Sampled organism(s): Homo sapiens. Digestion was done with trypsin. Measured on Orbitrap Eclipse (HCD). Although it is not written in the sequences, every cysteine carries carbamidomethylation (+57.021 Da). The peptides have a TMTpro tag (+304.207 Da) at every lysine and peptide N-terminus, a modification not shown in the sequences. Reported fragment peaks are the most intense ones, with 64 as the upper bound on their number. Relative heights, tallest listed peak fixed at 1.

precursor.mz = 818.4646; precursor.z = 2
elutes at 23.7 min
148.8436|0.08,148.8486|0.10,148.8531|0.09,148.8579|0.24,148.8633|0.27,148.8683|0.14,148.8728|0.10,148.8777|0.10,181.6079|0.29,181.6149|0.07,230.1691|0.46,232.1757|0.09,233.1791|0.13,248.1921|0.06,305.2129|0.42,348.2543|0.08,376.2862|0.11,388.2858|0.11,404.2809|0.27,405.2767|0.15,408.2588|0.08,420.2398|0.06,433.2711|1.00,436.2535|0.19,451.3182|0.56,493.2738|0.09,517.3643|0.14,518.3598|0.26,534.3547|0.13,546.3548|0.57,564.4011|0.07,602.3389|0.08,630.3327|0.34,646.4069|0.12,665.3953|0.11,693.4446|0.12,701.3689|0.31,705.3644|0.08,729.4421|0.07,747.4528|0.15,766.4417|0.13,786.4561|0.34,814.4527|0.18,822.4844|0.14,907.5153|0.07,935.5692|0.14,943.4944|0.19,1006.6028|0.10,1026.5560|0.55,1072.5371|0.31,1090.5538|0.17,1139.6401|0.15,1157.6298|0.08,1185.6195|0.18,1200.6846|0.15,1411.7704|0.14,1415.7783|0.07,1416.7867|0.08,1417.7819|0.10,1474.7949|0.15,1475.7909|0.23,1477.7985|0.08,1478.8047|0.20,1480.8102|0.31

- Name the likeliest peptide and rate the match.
  MGHALEEIK 90%

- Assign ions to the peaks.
  451.3182 y1, 305.2129 tag ion, 630.3327 b3, 786.4561 a5, 1072.5371 b7, 701.3689 b4, 436.2535 b1, 943.4944 b6, 1185.6195 b8, 814.4527 b5, 1200.6846 y8, 822.4844 y4, 935.5692 y5, 693.4446 y3, 1006.6028 y6, 493.2738 b2, 1157.6298 a8, 408.2588 a1, 602.3389 a3, 564.4011 y2

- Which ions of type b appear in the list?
  b1, b2, b3, b4, b5, b6, b7 and b8.